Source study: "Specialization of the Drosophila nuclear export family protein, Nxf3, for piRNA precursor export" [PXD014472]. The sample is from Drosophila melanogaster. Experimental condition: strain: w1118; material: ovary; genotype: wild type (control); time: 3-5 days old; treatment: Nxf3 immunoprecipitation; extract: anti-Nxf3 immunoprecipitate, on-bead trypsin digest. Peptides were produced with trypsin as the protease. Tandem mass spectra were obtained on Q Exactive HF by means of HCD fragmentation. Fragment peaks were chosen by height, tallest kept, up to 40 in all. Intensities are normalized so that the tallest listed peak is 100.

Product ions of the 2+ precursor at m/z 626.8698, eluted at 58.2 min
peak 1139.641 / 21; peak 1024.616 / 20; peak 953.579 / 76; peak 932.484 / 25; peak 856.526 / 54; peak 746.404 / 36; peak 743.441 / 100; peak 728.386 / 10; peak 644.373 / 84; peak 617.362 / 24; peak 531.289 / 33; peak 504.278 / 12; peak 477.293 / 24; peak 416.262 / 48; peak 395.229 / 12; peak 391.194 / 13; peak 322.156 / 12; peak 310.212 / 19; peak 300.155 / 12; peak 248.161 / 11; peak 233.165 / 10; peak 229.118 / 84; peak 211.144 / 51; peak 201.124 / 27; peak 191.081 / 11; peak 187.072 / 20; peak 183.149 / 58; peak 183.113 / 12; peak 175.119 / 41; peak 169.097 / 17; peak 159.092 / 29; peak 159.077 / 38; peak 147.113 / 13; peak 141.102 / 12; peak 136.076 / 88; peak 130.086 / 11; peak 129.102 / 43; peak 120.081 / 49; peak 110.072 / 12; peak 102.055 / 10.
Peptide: IDAPLVLDQLR [0.99]
PTMs: none; Error: +5.1 ppm; Bonds covered: 9 of 10; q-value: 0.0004
Fragment matches: 743.441 -> y6 | 229.118 -> b2 | 644.373 -> y5 | 953.579 -> y8 | 183.149 -> internal PL-CO | 856.526 -> y7 | 211.144 -> internal PL | 416.262 -> y3 | 175.119 -> y1 | 159.077 -> internal DA-CO | 531.289 -> y4 | 201.124 -> a2 | 477.293 -> y8++ | 1139.641 -> y10 | 187.072 -> internal DA | 1024.616 -> y9 | 310.212 -> internal PLV | 169.097 -> internal AP | 300.155 -> b3 | 141.102 -> internal AP-CO